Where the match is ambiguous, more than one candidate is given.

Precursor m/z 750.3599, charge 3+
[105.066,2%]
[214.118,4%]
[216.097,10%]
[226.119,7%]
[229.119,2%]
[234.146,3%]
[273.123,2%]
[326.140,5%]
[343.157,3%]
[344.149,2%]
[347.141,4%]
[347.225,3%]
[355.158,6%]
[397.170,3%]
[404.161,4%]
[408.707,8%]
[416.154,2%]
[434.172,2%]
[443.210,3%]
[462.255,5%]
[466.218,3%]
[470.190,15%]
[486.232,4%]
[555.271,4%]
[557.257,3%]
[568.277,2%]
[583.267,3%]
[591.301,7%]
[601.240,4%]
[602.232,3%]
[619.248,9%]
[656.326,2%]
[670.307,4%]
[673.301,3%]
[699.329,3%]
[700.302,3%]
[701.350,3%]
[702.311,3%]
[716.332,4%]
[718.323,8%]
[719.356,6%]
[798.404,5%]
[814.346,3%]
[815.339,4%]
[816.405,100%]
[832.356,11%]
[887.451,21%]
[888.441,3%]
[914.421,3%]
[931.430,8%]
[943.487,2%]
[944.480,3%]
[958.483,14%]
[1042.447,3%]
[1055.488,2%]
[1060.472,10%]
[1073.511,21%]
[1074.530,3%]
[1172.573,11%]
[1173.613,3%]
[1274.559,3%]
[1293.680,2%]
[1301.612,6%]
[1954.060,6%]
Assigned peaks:
214.118 internal VN
216.097 b2
226.119 internal PQ
229.119 internal VE
234.146 y2
347.225 y3
355.158 internal PQE
408.707 y7^2
443.210 internal VEVD
462.255 y4
470.190 internal PQED
583.267 internal PQEDL
591.301 y5
670.307 internal PQEDLS
701.350 y6-H2O
719.356 y6
798.404 y7-H2O
816.405 y7
887.451 y8
958.483 y9
1055.488 y10-H2O
1073.511 y10
1172.573 y11
1301.612 y12
Shortlist:
* SQM[+15.9949]SGQVNVEVDAAPQEDLSK isolated at M+1 (highly likely)
Theoretical neutral mass: 2247.0325 Da | Explained intensity: 63% | Order not shown by the fragments: S1-Q2, M3-V9, S20-K21

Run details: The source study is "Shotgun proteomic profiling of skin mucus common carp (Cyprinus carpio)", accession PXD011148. Sample organism: Cyprinus carpio. Sample conditions: material: skin mucus; treatment: Ichthyophthirius multifiliis exposure by cohabitation; time: 1 day post-exposure; group: exposed 1 day. Peptides were produced with trypsin as the protease. Spectra were acquired on TripleTOF 5600.